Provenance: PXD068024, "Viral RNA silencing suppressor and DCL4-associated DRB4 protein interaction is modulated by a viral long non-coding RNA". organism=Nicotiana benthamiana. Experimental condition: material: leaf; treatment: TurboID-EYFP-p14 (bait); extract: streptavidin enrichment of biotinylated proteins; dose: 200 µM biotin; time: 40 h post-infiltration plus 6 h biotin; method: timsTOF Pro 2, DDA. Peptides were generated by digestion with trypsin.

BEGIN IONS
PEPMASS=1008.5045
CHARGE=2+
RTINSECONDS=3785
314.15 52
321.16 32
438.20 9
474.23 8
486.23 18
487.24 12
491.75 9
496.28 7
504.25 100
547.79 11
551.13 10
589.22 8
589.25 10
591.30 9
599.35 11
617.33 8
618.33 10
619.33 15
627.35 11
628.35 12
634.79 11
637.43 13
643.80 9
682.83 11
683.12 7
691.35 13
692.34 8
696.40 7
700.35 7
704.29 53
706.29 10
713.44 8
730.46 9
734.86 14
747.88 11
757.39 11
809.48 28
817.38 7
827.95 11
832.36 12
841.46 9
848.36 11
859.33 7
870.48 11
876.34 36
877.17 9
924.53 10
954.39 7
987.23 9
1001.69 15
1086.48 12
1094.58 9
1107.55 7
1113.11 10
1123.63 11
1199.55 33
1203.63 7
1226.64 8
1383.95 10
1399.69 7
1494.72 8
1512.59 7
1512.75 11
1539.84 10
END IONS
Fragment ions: 504.25 = y(5) | 617.33 = y(6) +L | 704.29 = b(7) | 876.34 = b(9) +GD | 1086.48 = b(11) +PL | 1199.55 = b(12) +I | 1399.69 = b(14) +SI | 1512.75 = b(15) +L | 486.23 = y(5)-H2O | 1494.72 = b(15)-H2O | 637.43 = int. PLISIL
Rank 1: DGDPVGYGDPLISILPSFPG
Probability: 0.90
Molecular formula: C93H138N20O30
Calculated monoisotopic mass: 2014.9888 Da
Matched intensity: 33%
Bonds covered: 6 of 19
Measured neutral mass: 2014.994 Da
Cleavage: one end was not made by the enzyme
Stretches of unproven order: D1-Y7, G8-D9, P10-L11, S13-I14, P16-G20